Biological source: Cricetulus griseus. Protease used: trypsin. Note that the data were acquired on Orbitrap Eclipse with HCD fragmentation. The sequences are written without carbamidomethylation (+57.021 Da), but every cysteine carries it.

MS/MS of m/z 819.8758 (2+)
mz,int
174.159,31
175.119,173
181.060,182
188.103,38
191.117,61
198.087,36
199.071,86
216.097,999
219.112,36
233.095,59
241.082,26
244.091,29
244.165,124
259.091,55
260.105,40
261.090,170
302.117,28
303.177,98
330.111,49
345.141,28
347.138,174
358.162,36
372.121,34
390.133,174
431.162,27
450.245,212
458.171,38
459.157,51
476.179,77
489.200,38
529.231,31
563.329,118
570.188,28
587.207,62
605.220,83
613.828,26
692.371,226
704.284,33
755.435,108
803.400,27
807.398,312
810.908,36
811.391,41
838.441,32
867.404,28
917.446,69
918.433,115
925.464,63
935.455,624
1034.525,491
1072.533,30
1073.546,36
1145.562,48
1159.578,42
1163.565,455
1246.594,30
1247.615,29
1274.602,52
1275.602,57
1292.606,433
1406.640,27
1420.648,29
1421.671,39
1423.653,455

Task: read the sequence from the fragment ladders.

The precursor ion (m/z 819.8758, charge 2+) has a neutral mass of 1637.737 Da.

Here is the y series, read from the C-terminus and starting from water plus a proton (19.018):
y1 175.119: +156.101 = R
y2 303.177: +128.058 = Q
y3 450.245: +147.068 = F
y4 563.329: +113.084 = L/I
y5 692.371: +129.042 = E
y6 807.398: +115.027 = D
y7 935.455: +128.057 = Q
y8 1034.525: +99.070 = V
y9 1163.565: +129.040 = E
y10 1292.606: +129.041 = E
y11 1423.653: +131.047 = M
Spacing between the final y ion and MH+: 215.09 = a gap (could be N + T, or Q + S, in either order)

b series | from N-terminus | start H+ (1.007):
b2 216.097: +215.090 = a gap (could be N + T, or Q + S, in either order)
b3 347.138: +131.041 = M
b4 476.179: +129.041 = E
b5 605.220: +129.041 = E
b6 704.284: +99.064 = V

So far the sequence reads {215.090}MEEVQDELFQR, with masses in place of the unread parts. L is written for L/I.

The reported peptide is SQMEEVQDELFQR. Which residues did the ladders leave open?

215.090: SQ, 215.091 by calculation
Peptide mass: 1637.736 Da (calculated).

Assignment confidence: 99%
Fragment assignments: y1 175.119 | a2 188.103 | b2-H2O 198.087 | b2-NH3 199.071 | b2 216.097 | int(ME-CO) 233.095 | int(EE-H2O) 241.082 | int(QD) 244.091 | int(EE) 259.091 | int(QM) 260.105 | int(ME) 261.090 | y2 303.177 | b3-NH3 330.111 | b3 347.138 | int(EEV) 358.162 | int(MEE-H2O) 372.121 | int(MEE) 390.133 | y3 450.245 | b4-H2O 458.171 | b4-NH3 459.157 | b4 476.179 | int(MEEV) 489.200 | y4 563.329 | b5-H2O 587.207 | b5 605.220 | y5 692.371 | b6 704.284 | y6 807.398 | y7-H2O 917.446 | y7-NH3 918.433 | y7 935.455 | y8 1034.525 | y9-H2O 1145.562 | y9 1163.565 | y10-H2O 1274.602 | y10-H2O 13C 1275.602 | y10 1292.606 | y11 1423.653